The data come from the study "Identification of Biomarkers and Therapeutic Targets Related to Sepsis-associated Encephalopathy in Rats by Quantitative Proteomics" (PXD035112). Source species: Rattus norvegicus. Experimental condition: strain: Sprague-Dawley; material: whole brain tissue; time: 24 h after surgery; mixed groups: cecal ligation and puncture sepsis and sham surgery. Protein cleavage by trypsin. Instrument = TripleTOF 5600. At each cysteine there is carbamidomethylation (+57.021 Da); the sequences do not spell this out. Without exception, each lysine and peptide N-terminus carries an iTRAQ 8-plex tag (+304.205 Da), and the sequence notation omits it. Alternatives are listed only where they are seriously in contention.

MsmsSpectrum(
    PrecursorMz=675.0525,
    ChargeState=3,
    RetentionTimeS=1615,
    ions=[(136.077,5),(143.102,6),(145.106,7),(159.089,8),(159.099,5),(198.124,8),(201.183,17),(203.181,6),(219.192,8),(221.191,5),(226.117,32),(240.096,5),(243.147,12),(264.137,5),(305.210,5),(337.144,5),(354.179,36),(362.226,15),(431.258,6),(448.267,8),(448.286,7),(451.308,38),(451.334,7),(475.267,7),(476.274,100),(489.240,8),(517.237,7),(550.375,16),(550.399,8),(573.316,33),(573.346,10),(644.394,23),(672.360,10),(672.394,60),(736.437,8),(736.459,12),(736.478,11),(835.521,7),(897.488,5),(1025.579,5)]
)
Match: GNPVPQQYVWVK (0.90)
Chemical formula: C81[13C]14H147N23[15N]2O23; Theoretical neutral mass: 2022.1512 Da; Error: -7.7 ppm; Matched intensity: 52%; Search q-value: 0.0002; From protein: Cell adhesion molecule 3 (Cadm3, Q1WIM3); Protein's organism: Rattus norvegicus; Stretches of unproven order: P3-V4, P5-Y8
Assigned peaks: 136.08 is Y immonium; 159.09 is W immonium; 305.21 is cleaved tag; 362.23 is b1; 448.29 is a2; 451.31 is y1; 476.27 is b2; 517.24 is internal-PQQY; 550.38 is y2; 644.39 is a4; 672.39 is b4; 736.46 is y3; 835.52 is y4